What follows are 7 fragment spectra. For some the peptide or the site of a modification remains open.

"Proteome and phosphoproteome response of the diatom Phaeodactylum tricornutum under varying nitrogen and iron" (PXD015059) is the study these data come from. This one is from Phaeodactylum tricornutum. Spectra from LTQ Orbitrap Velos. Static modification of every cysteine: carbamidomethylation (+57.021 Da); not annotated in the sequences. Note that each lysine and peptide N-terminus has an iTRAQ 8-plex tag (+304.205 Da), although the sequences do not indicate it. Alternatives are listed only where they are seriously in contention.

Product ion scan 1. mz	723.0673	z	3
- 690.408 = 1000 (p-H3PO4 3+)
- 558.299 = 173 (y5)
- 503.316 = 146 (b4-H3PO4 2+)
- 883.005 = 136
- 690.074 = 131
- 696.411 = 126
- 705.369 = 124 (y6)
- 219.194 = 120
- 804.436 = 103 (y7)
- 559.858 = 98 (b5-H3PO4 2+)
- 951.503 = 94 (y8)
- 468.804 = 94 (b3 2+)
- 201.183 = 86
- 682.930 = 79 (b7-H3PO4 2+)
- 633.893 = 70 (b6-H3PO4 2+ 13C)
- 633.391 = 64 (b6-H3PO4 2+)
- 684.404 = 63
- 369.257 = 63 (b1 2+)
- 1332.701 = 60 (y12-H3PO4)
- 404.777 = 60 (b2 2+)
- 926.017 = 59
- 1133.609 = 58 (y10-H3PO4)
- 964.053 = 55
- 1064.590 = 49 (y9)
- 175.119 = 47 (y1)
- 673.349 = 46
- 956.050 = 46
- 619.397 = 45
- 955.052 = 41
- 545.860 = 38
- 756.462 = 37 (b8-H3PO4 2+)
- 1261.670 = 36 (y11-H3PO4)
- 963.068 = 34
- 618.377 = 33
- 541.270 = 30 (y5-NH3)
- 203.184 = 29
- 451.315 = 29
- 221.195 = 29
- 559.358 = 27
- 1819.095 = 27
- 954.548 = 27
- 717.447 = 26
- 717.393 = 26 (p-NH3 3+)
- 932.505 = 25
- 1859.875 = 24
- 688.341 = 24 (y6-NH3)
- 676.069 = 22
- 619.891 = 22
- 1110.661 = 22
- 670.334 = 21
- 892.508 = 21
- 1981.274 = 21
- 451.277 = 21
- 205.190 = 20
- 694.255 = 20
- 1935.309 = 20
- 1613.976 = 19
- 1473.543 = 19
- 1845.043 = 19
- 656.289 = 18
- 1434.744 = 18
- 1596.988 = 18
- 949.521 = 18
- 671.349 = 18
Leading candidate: KAQS[+79.9663]LFVFPTGQR (prob. 99%)
Calculated monoisotopic mass: 2166.1812 Da

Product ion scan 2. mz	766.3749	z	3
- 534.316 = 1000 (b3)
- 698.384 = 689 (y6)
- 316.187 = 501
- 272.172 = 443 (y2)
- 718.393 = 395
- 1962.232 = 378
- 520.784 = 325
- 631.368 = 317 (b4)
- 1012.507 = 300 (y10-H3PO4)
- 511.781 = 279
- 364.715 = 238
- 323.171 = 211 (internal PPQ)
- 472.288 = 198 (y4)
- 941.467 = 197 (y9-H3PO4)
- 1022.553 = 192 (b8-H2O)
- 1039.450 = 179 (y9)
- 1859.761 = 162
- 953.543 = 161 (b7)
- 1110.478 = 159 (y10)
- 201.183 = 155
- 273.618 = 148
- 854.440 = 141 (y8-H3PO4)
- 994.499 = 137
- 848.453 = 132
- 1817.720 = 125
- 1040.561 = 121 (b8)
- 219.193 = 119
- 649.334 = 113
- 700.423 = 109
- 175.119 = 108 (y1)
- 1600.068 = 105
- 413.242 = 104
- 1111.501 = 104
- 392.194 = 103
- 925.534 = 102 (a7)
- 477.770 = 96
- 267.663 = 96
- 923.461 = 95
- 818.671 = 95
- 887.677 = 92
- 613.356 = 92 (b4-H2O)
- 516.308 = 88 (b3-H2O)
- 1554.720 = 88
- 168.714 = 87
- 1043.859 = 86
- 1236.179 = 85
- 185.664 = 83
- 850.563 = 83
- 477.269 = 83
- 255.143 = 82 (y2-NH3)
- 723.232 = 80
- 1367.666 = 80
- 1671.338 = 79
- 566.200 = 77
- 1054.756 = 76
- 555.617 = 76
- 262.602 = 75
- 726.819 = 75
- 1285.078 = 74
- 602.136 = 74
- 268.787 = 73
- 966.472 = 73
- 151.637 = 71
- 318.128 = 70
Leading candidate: ATGPPPQSFASSS[+79.9663]PESLPR (prob. 90%); or ATGPPPQSFASS[+79.9663]SPESLPR (prob. 10%)
These differ only in where the modification sits.
Calculated monoisotopic mass: 2296.1043 Da

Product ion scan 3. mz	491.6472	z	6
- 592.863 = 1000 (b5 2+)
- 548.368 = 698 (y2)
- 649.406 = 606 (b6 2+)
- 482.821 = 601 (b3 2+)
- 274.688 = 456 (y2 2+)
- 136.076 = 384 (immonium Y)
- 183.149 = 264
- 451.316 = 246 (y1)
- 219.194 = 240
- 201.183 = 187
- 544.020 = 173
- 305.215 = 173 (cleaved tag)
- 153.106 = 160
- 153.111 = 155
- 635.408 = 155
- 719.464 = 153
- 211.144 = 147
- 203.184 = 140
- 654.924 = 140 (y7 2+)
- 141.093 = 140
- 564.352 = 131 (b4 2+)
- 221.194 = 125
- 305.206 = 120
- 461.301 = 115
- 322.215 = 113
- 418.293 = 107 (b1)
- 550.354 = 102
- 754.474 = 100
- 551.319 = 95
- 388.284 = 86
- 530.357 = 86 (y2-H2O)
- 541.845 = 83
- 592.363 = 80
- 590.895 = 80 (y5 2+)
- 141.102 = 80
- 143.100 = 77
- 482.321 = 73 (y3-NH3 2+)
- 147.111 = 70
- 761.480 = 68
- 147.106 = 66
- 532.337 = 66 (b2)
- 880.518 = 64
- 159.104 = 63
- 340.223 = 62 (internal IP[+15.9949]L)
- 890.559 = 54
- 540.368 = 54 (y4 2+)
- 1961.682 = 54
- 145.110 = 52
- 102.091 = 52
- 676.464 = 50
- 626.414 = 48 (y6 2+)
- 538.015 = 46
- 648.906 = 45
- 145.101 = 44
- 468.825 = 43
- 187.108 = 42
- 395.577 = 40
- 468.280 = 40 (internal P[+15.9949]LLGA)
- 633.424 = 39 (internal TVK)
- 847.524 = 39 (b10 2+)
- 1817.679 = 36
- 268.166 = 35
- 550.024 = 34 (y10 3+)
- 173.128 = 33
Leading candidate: LNKYGIP[+15.9949]LLGATVKPK (prob. 99%)
Calculated monoisotopic mass: 2943.8560 Da

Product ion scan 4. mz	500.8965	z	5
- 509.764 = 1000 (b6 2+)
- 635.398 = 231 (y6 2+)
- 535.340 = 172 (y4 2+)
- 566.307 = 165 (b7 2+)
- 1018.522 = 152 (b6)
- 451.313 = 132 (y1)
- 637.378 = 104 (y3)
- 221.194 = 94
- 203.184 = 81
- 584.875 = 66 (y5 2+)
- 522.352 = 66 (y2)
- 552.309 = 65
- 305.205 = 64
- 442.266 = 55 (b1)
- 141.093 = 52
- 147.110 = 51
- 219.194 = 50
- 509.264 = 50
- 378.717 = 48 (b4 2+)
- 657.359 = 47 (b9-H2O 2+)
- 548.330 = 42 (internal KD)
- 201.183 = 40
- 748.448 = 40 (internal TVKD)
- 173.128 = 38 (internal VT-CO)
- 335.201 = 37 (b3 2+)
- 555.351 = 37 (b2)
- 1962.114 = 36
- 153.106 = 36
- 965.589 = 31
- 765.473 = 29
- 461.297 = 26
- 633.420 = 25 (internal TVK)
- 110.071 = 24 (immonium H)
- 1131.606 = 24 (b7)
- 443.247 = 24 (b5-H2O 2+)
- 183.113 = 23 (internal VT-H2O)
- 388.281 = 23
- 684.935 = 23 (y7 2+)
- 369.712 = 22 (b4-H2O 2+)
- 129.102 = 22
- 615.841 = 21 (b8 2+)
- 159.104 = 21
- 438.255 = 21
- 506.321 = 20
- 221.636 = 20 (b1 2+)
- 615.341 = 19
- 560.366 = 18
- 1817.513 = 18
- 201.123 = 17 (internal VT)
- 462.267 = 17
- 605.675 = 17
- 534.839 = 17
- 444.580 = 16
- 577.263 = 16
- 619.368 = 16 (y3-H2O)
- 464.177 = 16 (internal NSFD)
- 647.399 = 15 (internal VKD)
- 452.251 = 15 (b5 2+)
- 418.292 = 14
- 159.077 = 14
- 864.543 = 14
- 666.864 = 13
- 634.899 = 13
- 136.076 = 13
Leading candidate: HLNSFDIVTVKDAK as its M+1 isotope (prob. 99%)
Calculated monoisotopic mass: 2498.4625 Da

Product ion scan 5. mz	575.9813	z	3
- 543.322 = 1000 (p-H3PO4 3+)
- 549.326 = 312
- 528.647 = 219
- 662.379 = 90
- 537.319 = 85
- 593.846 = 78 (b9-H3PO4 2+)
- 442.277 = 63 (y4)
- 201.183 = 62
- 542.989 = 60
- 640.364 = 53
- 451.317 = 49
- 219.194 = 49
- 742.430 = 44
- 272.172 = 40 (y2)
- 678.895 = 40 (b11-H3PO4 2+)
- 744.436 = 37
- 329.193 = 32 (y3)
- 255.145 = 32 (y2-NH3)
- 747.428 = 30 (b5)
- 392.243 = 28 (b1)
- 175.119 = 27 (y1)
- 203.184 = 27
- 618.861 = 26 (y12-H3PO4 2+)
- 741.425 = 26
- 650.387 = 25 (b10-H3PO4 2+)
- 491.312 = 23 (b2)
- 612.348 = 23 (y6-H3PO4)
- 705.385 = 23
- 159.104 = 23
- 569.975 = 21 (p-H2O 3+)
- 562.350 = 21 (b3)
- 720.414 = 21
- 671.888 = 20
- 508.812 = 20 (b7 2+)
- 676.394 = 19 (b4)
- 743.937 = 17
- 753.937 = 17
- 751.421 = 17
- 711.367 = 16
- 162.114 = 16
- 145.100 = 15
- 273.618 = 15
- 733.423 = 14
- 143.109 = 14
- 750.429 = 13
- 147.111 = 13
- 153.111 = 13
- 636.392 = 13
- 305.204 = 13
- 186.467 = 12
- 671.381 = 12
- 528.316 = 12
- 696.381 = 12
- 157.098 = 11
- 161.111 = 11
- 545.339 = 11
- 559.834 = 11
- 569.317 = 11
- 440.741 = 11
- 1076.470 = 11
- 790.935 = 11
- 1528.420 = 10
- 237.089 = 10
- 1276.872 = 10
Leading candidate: SVANAIRTS[+79.9663]LGPR (prob. 80%); or SVANAIRT[+79.9663]SLGPR (prob. 20%)
These differ only in where the modification sits.

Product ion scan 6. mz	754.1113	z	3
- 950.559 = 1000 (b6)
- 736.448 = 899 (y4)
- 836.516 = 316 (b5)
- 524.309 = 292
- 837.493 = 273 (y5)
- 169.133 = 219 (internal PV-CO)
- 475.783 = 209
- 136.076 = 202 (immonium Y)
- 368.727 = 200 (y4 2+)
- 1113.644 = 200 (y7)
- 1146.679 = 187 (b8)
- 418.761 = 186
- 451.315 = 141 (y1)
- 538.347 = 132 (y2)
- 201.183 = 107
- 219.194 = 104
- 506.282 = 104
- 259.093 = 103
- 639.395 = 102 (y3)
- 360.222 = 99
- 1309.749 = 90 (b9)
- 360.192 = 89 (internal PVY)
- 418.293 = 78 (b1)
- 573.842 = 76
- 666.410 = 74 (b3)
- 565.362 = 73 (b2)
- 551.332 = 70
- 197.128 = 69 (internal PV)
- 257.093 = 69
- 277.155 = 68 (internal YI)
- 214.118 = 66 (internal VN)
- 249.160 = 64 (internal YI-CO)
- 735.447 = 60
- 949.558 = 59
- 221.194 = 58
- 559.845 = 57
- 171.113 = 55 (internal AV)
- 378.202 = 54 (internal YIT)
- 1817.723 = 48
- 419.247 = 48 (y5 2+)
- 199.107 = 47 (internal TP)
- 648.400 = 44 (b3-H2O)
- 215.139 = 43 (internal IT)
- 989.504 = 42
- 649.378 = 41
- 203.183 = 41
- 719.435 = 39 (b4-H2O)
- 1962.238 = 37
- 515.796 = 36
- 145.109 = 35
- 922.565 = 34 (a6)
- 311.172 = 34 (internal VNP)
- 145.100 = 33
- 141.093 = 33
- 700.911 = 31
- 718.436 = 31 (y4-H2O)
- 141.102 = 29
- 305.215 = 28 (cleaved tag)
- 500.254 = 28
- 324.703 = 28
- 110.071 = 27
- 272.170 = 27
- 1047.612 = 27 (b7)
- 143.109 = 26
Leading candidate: LFTAVNPVYITPTSK as its M+1 isotope (prob. 99%)
Calculated monoisotopic mass: 2258.3136 Da

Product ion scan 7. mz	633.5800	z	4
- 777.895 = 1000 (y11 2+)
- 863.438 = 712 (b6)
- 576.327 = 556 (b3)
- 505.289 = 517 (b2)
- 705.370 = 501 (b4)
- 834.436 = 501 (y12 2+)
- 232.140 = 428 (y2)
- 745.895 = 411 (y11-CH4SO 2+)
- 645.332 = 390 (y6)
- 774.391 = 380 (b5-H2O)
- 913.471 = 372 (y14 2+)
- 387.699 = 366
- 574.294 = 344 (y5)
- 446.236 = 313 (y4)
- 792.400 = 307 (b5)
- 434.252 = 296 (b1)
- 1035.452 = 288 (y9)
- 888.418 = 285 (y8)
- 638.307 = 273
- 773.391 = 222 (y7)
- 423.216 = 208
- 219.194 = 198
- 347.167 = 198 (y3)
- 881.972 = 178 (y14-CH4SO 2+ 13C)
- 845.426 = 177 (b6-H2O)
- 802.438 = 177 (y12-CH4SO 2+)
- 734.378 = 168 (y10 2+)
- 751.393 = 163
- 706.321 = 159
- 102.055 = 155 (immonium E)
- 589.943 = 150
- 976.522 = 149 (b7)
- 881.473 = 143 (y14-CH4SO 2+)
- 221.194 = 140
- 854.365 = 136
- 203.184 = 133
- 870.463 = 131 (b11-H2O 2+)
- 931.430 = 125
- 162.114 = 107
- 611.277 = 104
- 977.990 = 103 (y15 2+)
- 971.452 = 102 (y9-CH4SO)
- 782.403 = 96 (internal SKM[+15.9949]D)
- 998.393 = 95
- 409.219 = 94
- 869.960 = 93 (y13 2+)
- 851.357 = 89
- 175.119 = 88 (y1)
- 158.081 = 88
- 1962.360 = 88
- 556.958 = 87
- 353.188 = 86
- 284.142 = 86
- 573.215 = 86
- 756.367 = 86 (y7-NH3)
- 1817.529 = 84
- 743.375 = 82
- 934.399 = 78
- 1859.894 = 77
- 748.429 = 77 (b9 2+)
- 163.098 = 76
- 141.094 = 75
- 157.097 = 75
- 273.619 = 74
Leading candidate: EAAESAISKM[+15.9949]DQAQVDGR as its M+1 isotope (prob. 99%)
Calculated monoisotopic mass: 2529.2954 Da